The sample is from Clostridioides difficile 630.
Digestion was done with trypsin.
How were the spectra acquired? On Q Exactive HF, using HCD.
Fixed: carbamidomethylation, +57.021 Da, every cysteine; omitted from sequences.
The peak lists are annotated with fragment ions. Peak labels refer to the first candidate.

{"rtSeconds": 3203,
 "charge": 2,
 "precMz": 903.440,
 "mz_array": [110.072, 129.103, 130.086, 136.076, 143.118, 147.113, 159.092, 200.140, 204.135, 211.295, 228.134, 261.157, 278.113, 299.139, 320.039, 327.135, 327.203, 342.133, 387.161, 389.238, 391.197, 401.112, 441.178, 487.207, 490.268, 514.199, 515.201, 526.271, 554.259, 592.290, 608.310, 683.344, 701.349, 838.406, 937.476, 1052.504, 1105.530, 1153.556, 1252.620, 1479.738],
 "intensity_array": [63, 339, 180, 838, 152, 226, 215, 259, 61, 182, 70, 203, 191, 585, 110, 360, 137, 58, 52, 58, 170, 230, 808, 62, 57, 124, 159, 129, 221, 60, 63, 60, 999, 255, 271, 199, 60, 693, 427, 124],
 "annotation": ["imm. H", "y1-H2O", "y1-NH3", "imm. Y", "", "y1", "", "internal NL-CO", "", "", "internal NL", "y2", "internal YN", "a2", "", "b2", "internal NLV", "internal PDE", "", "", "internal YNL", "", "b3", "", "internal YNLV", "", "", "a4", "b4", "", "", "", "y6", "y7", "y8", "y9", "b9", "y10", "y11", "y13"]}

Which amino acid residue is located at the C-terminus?
K, that is, lysine.

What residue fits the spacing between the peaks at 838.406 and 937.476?
The match is valine (V): gap 99.070, residue mass 99.068.

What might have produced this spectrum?
YYNLVTDVHPDEVNK
Match probability: 0.99

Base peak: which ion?
Peak m/z 701.349 -> y6: the last 6 residues (PDEVNK), charge 1+.

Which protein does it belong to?
Tyrosine--tRNA ligase (tyrS, Q18C40), residues 263 to 277.

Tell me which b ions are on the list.
b2, b3, b4 and b9.